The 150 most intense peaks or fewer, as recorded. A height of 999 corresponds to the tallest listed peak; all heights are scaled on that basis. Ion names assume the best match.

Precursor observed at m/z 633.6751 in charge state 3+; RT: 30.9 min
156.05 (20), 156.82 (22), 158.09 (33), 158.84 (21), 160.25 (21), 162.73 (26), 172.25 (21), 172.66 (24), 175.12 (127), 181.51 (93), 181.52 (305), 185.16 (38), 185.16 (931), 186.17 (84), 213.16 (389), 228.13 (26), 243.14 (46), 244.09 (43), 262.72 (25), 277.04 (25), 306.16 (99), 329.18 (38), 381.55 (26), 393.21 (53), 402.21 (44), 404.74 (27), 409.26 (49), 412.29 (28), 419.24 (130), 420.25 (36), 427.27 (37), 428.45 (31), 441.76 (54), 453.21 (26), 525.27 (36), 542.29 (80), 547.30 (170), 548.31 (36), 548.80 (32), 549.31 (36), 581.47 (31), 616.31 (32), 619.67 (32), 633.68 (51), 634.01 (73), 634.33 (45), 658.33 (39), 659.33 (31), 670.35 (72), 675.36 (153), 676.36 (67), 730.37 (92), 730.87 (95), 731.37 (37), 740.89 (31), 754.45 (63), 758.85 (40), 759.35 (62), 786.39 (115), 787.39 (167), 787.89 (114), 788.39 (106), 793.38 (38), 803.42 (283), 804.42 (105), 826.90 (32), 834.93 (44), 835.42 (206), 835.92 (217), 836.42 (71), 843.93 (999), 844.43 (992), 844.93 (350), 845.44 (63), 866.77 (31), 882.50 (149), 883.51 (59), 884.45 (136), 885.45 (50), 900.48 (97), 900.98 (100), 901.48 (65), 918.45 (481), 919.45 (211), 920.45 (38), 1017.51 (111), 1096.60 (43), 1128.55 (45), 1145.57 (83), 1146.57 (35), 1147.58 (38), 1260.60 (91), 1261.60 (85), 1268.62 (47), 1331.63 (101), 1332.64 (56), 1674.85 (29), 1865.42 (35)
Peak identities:
y1: 175.12
y2: 306.16
y3: 419.24
y4: 547.30
y5: 675.36
y6: 803.42
y6 2+: 402.21
y7: 918.45
y8: 1017.51
y9: 1145.57
y10: 1260.60
y11: 1331.63
y12 2+: 730.37
y13 2+: 787.39
y13 3+: 525.27
y14 2+: 843.93
y15 2+: 900.48
b2: 213.16
b7: 754.45
b8: 882.50
b8 2+: 441.76
b10: 1096.60
b13 2+: 740.89
y1-NH3: 158.09
y5-NH3: 658.33
y6-NH3: 786.39
y9-NH3: 1128.55
y14-H2O 2+: 834.93
y14-NH3 2+: 835.42
a2: 185.16
p 3+: 633.68
int(LN): 228.13
int(NK): 243.14
int(DQ): 244.09
int(LNKA): 427.27
a2 iso1: 186.17
y3 iso1: 420.25
y4 iso1: 548.31
p 3+ iso1: 634.01
y5-NH3 iso1: 659.33
y5 iso1: 676.36
y12 2+ iso1: 730.87
y12 2+ iso2: 731.37
y13 2+ iso1: 787.89
y13 2+ iso2: 788.39
y6 iso1: 804.42
y14-NH3 2+ iso1: 835.92
y14-NH3 2+ iso2: 836.42
y14 2+ iso1: 844.43
y14 2+ iso2: 844.93
y14 2+ iso3: 845.44
b8 iso1: 883.51
y15 2+ iso1: 900.98
y15 2+ iso2: 901.48
y7 iso1: 919.45
y7 iso2: 920.45
y9 iso1: 1146.57
y9 iso2: 1147.58
y10 iso1: 1261.60
y11 iso1: 1332.64
Candidate sequences:
#1 VILNKADQVDQQQLMR, 99%
Molecular formula: C80H139N25O26S | Monoisotopic mass: 1898.0044 Da | Explained intensity: 83% | Bond coverage: 15 of 15 | Protein match: Uncharacterized protein (CHLRE_06g260950v5, A0A2K3DMQ6) | Taxon: Chlamydomonas reinhardtii | Measured neutral mass: 1898.003 Da | Order not shown by the fragments: none

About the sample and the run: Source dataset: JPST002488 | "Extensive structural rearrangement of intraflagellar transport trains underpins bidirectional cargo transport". The origin of the sample is Chlamydomonas reinhardtii. Digestion enzyme: trypsin. The spectra were recorded on Orbitrap Eclipse.